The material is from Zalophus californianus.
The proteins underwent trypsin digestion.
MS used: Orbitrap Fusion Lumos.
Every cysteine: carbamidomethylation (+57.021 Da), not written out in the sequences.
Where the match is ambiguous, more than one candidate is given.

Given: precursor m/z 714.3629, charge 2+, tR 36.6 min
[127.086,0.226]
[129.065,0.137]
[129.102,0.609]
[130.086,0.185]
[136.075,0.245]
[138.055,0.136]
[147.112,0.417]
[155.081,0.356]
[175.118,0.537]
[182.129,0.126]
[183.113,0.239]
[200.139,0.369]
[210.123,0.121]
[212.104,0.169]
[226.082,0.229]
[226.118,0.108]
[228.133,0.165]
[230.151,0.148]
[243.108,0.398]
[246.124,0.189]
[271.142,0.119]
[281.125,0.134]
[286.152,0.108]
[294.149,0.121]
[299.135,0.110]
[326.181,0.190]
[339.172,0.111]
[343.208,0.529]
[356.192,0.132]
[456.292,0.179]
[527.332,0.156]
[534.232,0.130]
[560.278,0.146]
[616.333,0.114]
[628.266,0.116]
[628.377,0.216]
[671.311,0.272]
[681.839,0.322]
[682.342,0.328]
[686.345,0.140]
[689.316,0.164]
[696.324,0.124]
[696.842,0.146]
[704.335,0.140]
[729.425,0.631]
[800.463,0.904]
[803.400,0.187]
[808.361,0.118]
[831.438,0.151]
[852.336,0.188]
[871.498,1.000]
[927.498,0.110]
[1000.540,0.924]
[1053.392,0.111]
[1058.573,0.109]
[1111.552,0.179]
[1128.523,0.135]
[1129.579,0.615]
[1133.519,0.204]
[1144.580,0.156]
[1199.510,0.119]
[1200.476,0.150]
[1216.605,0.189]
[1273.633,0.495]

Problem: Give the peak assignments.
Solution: 175.12: y1 +R, 343.21: y3 +PA, 456.29: y4 +L, 527.33: y5 +A, 628.38: y6 +T, 729.43: y7 +T, 800.46: y8 +A, 871.50: y9 +A, 1000.54: y10 +E, 1129.58: y11 +E, 1216.61: y12 +S, 1273.63: y13 +G, 155.08: b2 +GP, 212.10: b3 +G, 299.14: b4 +S, 326.18: y3-NH3, 281.13: b4-H2O, 127.09: a2, 271.14: a4

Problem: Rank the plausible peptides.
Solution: GPGSEEAATTALPAR (firm, 99%)

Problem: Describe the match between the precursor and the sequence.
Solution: Compared with the calculated m/z (714.3599), the error amounts to +4.2 ppm.

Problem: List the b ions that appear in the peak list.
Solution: b2, b3 and b4.

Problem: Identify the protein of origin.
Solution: AP-3 complex subunit beta (AP3B2, A0A6J2B6C3), residues 324 to 338.